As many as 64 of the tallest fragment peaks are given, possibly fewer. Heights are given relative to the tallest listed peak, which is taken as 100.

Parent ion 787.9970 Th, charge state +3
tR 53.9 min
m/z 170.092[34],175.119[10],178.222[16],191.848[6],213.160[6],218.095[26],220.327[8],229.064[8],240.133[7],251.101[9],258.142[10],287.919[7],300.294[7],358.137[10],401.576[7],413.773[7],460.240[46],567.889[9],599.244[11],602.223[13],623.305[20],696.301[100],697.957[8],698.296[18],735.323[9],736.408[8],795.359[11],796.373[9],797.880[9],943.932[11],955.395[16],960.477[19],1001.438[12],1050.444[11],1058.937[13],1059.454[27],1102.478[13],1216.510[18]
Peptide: NMDDYEDFDEKHSIYPSEK
How sure: 0.90
Modified residues: none
Formula: C102H144N24O39S
Calculated mass: 2360.9743 Da
Neutral mass: 2360.969 Da
Peak labels: 460.240 y4, 218.095 a2, 623.305 y5, 960.477 y8, 1058.937 y17++, 1001.438 y16++, 1050.444 y17-NH3++, 943.932 y15++, 258.142 y2-H2O, 797.880 y13++, 229.064 b2-NH3

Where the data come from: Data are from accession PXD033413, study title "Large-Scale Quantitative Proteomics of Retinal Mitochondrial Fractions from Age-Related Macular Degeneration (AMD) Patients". Source species: Homo sapiens. Label-free quantitative proteomics of organelle (mitochondria)-enriched fractions of retinal pigment epithelium from human donor eyes, comparing donors without AMD (Minnesota Grading System stage 1) with donors with early AMD (stage 2). The aim is to find dysregulation of the RPE mitochondrial proteome during the transition from healthy aging to early AMD. Cleaved with trypsin. These spectra were measured on Orbitrap Fusion Lumos.